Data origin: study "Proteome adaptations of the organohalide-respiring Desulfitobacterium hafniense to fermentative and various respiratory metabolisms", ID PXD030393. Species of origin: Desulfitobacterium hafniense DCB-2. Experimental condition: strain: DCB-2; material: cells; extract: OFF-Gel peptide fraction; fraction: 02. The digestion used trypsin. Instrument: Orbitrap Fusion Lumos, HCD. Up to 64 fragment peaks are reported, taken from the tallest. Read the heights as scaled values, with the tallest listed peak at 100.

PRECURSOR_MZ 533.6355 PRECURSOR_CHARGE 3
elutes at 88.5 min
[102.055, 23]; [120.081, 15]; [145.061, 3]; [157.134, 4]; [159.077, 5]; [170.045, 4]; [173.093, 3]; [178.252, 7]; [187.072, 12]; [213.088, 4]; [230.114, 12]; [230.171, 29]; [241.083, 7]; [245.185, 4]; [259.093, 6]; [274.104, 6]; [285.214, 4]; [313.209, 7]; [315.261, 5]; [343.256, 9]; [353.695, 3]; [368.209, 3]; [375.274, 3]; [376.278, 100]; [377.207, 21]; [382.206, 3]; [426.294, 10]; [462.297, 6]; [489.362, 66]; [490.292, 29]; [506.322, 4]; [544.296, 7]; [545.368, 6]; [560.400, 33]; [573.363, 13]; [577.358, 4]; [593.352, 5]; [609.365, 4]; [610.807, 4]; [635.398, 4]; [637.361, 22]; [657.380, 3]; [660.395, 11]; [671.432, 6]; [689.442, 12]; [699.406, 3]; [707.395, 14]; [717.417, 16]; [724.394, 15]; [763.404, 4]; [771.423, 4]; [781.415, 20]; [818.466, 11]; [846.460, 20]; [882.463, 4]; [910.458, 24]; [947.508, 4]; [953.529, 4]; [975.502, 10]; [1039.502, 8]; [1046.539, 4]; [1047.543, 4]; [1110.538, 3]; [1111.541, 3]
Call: [TMT6plex]-M[Oxidation]LFSGEEALK[TMT6plex]
How sure: confident, 99%
PTMs: a TMT 6/10/11-plex tag on the N-terminus, oxidation on M1 and a TMT 6/10/11-plex tag on K10
Chemical formula: C66[13C]8H121N13[15N]2O21S
Calculated monoisotopic mass: 1597.8791 Da
Share of listed intensity explained: 79%
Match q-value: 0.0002
Protein match: ABC transporter related (Dhaf_1560, B8FP85)
Neutral mass: 1597.885 Da
Order not shown by the fragments: none
Annotation:
m/z 376.278: y1+
m/z 489.362: y2+
m/z 560.400: y3+
m/z 490.292: b2+
m/z 230.171: cleaved tag
m/z 910.458: b6+
m/z 102.055: E immonium
m/z 637.361: b3+
m/z 377.207: b1+
m/z 846.460: b6-CH4SO+
m/z 781.415: b5+
m/z 717.417: b5-CH4SO+
m/z 120.081: F immonium
m/z 724.394: b4+
m/z 573.363: b3-CH4SO+
m/z 187.072: GE internal
m/z 689.442: y4+
m/z 660.395: b4-CH4SO+
m/z 975.502: b7-CH4SO+
m/z 426.294: b2-CH4SO+
m/z 1039.502: b7+
m/z 241.083: EE-H2O internal
m/z 259.093: EE internal
m/z 274.104: SGE internal
m/z 462.297: a2+
m/z 671.432: y4-H2O+
m/z 159.077: GE-CO internal
m/z 609.365: a3+
m/z 882.463: a6+
m/z 245.185: y2++
m/z 1047.543: b8-CH4SO+ M+1
m/z 763.404: b5-H2O+
m/z 1046.539: b8-CH4SO+
m/z 145.061: SG internal
m/z 1111.541: b8+ M+1
m/z 1110.538: b8+